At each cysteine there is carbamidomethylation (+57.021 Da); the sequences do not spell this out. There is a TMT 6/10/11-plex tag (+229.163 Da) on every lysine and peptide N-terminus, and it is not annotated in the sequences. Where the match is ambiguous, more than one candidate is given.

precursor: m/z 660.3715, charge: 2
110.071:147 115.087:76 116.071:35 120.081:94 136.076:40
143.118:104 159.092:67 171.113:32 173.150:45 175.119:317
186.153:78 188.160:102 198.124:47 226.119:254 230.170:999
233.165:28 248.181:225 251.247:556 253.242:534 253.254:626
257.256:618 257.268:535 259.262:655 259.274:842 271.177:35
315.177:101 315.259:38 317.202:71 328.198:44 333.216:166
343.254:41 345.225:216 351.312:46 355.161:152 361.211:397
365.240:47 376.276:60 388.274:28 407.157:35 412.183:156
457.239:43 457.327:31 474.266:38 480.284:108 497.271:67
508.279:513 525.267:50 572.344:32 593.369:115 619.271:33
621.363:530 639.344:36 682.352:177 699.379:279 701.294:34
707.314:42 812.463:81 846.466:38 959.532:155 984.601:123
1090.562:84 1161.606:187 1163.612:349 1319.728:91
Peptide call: MFLPQEGIR (high)
Mods: only the fixed ones
Chemical formula: C57[13C]4H99N14[15N]O15S
Precursor mass error: +1.1 ppm
Protein: Vitellogenin (MGAL_10B083961, A0A8B6F3S5)
Species: Mytilus galloprovincialis
Identified fragments:
| m/z | ion |
|---|---|
| 175.119 | y1 |
| 345.225 | y3 |
| 474.266 | y4 |
| 699.379 | y6 |
| 812.463 | y7 |
| 959.532 | y8 |
| 361.211 | b1 |
| 508.279 | b2 |
| 621.363 | b3 |
| 271.177 | y2-NH3 |
| 328.198 | y3-NH3 |
| 457.239 | y4-NH3 |
| 682.352 | y6-NH3 |
| 333.216 | a1 |
| 480.284 | a2 |
| 593.369 | a3 |
| 1319.728 | precursor |
| 355.161 | internal PQE |
| 412.183 | internal PQEG |
| 525.267 | internal PQEGI |
| 120.081 | imm F |
| 230.170 | intact tag |

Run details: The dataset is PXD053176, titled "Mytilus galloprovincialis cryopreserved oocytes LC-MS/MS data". organism=Mytilus galloprovincialis. Conditions of this sample: material: oocytes; multiplexed conditions: seawater control, DMSO 1.5 M, ethylene glycol 1.5 M, each cryoprotectant with flash freezing or monitored slow freezing; fraction: 8. The protein sample was treated with trypsin for digestion. Analysis was carried out on LTQ Orbitrap Elite.